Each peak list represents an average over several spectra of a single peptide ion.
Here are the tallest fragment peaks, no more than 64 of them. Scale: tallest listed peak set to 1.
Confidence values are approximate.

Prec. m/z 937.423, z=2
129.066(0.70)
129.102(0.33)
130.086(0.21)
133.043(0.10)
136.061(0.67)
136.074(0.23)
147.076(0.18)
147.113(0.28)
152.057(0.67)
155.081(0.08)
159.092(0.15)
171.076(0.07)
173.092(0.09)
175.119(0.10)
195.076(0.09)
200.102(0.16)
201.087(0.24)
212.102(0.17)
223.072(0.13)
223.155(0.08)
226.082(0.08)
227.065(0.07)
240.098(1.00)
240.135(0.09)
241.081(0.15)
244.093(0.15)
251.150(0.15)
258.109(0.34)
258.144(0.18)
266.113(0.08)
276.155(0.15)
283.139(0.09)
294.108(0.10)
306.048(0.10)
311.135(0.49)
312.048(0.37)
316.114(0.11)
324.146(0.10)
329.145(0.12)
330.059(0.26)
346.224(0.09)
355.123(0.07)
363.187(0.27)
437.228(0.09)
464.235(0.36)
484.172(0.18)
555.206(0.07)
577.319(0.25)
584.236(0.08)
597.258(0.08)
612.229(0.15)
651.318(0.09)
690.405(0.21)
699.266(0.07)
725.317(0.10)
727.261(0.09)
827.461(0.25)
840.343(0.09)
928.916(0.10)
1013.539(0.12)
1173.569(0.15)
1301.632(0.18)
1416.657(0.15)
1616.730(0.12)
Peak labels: 147.113: y1 +K, 276.155: y2 +E, 363.187: y3 +S, 464.235: y4 +T, 577.319: y5 +L, 690.405: y6 +L, 827.461: y7 +H, 1013.539: y8 +W, 1173.569: y9 +C(cam), 1301.632: y11 +GA, 651.318: y11^2, 1416.657: y12 +D, 1616.730: y14 +AE, 258.109: b2 +EQ, 329.145: b3 +A, 129.102: y1-H2O, 130.086: y1-NH3, 258.144: y2-H2O, 240.098: b2-H2O, 241.081: b2-NH3, 311.135: b3-H2O, 555.206: b5-H2O, 612.229: b6-H2O, 928.916: precursor-NH3^2, 129.066: internal-GA, 173.092: internal-AE-CO, 200.102: internal-QA, 201.087: internal-AE, 223.155: internal-HL-CO, 244.093: internal-DGA, 251.150: internal-HL, 316.114: internal-AED, 324.146: internal-WH, 437.228: internal-WHL, 484.172: internal-C(cam)WH, 597.258: internal-C(cam)WHL, 133.043: immonium C(cam), 159.092: immonium W
Top candidate: EQAEDGAC(cam)WHLLTSEK, secure, 99%
Formula: C79H120N22O29S
Theoretical neutral mass: 1872.8312 Da
Share of listed intensity explained: 66%
Residues whose order the peaks leave open: E1-Q2, G6-A7

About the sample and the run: Sample source (organism): Escherichia coli. Precursors were fragmented using HCD.